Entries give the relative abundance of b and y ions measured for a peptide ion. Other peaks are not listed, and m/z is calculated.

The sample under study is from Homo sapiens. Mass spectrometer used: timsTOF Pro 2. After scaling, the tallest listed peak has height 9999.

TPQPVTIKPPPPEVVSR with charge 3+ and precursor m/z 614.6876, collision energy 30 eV
{327.166, 3730} b3
{440.748, 5239} y8²⁺
{460.288, 4245} y4
{481.787, 5873} b9²⁺
{489.274, 9999} y9²⁺
{523.287, 1865} b5
{553.322, 5117} y10²⁺
{578.840, 5395} b11²⁺
{589.330, 4047} y5
{624.335, 2301} b6
{686.383, 4682} y6
{737.419, 1706} b7
{758.448, 8930} y14²⁺
{783.436, 7577} y7
{822.478, 4326} y15²⁺
{865.514, 2619} b8
{880.489, 6230} y8
{962.567, 3650} b9
{977.541, 7616} y9
{1105.636, 1904} y10
{1319.768, 3610} y12

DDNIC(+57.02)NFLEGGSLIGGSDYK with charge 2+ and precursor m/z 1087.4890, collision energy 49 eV
{310.176, 5668} y2
{345.104, 4555} b3
{425.203, 5888} y3
{458.188, 5224} b4
{618.219, 4443} b5
{626.278, 8334} y6
{732.262, 5722} b6
{739.362, 9555} y7
{852.446, 5165} y8
{879.330, 9999} b7
{939.478, 8388} y9
{992.414, 3278} b8
{996.500, 3999} y10
{1053.521, 5888} y11
{1121.457, 3166} b9
{1182.564, 3110} y12
{1295.648, 3501} y13
{1435.616, 4721} b13

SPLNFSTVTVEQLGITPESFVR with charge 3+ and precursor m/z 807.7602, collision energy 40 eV
{298.176, 7665} b3
{412.219, 4753} b4
{508.288, 9999} y4
{559.287, 2197} b5
{646.320, 7533} b6
{688.364, 4438} y12²⁺
{734.383, 3991} y6
{747.367, 3274} b7
{835.431, 4575} y7
{837.957, 5917} y15²⁺
{846.436, 4978} b8
{947.483, 2600} b9
{948.515, 4797} y8
{1005.531, 2108} y18²⁺
{1005.536, 3139} y9

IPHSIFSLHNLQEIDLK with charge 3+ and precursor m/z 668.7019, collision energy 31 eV
{260.197, 8588} y2
{348.197, 4663} b6²⁺
{375.224, 9262} y3
{555.301, 4050} y9²⁺
{573.806, 9999} b10²⁺
{617.350, 3557} y5
{728.893, 8100} y12²⁺
{745.409, 2331} y6
{782.420, 3681} b7
{785.435, 3620} y13²⁺
{828.951, 3803} y14²⁺
{858.493, 3496} y7
{872.954, 3496} b15²⁺
{897.481, 6625} y15²⁺
{929.497, 6747} b16²⁺
{972.536, 6440} y8

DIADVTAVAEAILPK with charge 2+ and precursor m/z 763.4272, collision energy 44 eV
{300.155, 6738} b3
{357.250, 5468} y3
{415.182, 5414} b4
{541.371, 3701} y5
{615.298, 5966} b6
{670.413, 4253} y6
{686.336, 6186} b7
{741.451, 5414} y7
{840.519, 4033} y8
{856.441, 3369} b9
{911.556, 4199} y9
{1012.604, 9999} y10
{1111.672, 4860} y11
{1226.699, 2873} y12
{1297.736, 4033} y13

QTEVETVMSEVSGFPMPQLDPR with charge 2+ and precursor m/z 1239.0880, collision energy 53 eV
{272.172, 7602} y2
{359.156, 2312} b3
{387.199, 1142} y3
{458.225, 4541} b4
{500.283, 2201} y4
{587.267, 9999} b5
{688.315, 2340} b6
{725.394, 3120} y6
{787.383, 2088} b7
{918.424, 2702} b8
{953.487, 1308} y8
{1005.456, 1170} b9
{1100.556, 2284} y9
{1134.498, 2868} b10
{1157.577, 1588} y10
{1233.567, 2479} b11
{1244.609, 2590} y11
{1559.752, 2062} y14

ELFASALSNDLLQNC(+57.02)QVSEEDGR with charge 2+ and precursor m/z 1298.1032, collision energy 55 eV
{390.202, 9628} b3
{476.210, 4126} y4
{619.309, 9999} b6
{692.285, 5239} y6
{732.393, 6083} b7
{819.425, 3916} b8
{919.412, 3122} y8
{1048.495, 4709} b10
{1079.442, 3227} y9
{1161.579, 3440} b11
{1193.485, 3491} y10
{1274.663, 6933} b12
{1321.544, 3808} y11
{1434.628, 2221} y12
{1547.712, 6030} y13

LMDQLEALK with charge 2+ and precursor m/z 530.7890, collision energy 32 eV
{331.234, 1977} y3
{360.159, 824} b3
{460.277, 7563} y4
{488.217, 2362} b4
{573.361, 2656} y5
{701.419, 2929} y6
{730.344, 1501} b6
{801.381, 1739} b7
{816.446, 9999} y7
{947.487, 3169} y8

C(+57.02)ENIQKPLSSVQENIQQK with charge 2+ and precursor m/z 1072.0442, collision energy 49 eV
{403.230, 8769} y3
{404.123, 7455} b3
{517.208, 6840} b4
{630.357, 4472} y5
{645.266, 5439} b5
{773.361, 9560} b6
{887.458, 5263} y7
{983.498, 7543} b8
{1073.559, 9999} y9
{1256.630, 2192} b11
{1498.822, 6664} y13